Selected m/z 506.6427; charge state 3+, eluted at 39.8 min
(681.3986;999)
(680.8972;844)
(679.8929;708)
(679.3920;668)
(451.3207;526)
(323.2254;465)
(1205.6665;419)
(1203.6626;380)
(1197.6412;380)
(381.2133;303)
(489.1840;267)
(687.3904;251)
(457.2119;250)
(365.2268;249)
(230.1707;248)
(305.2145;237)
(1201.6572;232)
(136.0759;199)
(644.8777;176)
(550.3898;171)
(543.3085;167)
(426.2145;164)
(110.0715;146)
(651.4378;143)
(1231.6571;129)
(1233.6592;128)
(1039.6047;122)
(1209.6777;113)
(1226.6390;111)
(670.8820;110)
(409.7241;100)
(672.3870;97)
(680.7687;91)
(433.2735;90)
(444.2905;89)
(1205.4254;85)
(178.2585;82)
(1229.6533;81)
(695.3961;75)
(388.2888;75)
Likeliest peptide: [TMTpro]-RWGYTVK[TMTpro] [0.90]
Modifications: a TMTpro tag on the N-terminus and a TMTpro tag on K7 | Theoretical neutral mass: 1516.9011 Da | Mass error: +3.4 ppm | Explained intensity: 16% | Cleavages seen: 3 of 6 | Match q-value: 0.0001 | Source protein: Ornithine aminotransferase, mitochondrial (Oat, P29758) | Taxon: Mus musculus | Neutral mass: 1516.906 Da | Order not fixed by the main ion series: R1-Y4
Annotated peaks:
451.3207  y1+
550.3898  y2+
651.4378  y3+
1039.6047  y6-H2O+
687.3904  b3-NH3+
136.0759  imm Y
305.2145  intact tag

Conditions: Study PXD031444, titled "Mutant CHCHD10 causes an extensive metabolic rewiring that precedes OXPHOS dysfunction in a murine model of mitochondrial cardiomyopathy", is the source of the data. Sample from Mus musculus. Conditions of this sample: material: heart. Protease for the digest: trypsin. Acquisition: HCD on Orbitrap Fusion Lumos.